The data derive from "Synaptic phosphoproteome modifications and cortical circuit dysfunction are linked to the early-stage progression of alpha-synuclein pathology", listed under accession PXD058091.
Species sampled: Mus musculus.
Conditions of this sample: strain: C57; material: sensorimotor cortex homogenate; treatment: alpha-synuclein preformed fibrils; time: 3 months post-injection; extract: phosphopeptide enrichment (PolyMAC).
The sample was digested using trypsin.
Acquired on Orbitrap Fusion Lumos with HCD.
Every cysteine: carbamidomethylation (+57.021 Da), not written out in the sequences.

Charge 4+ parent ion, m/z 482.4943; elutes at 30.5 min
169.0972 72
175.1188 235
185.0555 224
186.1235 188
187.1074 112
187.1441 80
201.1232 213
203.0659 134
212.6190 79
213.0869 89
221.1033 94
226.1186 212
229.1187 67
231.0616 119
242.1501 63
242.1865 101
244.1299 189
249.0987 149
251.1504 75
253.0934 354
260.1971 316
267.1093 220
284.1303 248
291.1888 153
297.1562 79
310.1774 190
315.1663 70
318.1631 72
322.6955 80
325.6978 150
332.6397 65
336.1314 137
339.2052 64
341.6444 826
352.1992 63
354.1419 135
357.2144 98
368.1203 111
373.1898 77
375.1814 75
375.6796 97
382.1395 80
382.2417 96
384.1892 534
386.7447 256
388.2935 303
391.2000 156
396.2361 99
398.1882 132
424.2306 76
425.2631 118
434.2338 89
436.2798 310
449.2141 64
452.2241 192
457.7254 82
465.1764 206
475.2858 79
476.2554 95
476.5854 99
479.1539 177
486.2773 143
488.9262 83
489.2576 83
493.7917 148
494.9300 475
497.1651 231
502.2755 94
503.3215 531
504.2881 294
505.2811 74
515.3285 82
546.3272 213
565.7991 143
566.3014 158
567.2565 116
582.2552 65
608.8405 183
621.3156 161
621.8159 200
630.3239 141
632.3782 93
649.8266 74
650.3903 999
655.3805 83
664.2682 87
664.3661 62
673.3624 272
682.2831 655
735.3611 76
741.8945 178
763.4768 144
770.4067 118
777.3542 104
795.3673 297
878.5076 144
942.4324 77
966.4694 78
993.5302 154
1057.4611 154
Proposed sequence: DDTLHETEDVKEAIRR
Est. probability: 0.99
Lower-ranked matches: -
PTMs: none | Formula: C79H131N25O31 | Calculated monoisotopic mass: 1925.9443 Da | Matched intensity: 17% | Bond coverage: 9 of 15 | Source protein: Cytochrome b-c1 complex subunit 7 (Uqcrb, Q9D855) | Protein positions: 35-50
Assigned peaks: y1 175.1188; a2 203.0659; b2 231.0616; y7 3+ 291.1888; y5 2+ 322.6955; y6 2+ 386.7447; y7 2+ 436.2798; y8 2+ 493.7917; y12 3+ 494.9300; y14 3+ 566.3014; b5 582.2552; y10 2+ 608.8405; y11-H2O 2+ 664.3661; y11 2+ 673.3624; y12 2+ 741.8945
Likely co-fragmented peptide: GKEHDDIFDKLK (3+), giving b2 186.1235; y2 260.1971; b3 315.1663; y3 388.2935; b4 452.2241; y4 503.3215; b5 567.2565; y5 650.3903; b6 682.2831; y6 763.4768; b7 795.3673; y7 878.5076; b8 942.4324; y8 993.5302; b9 1057.4611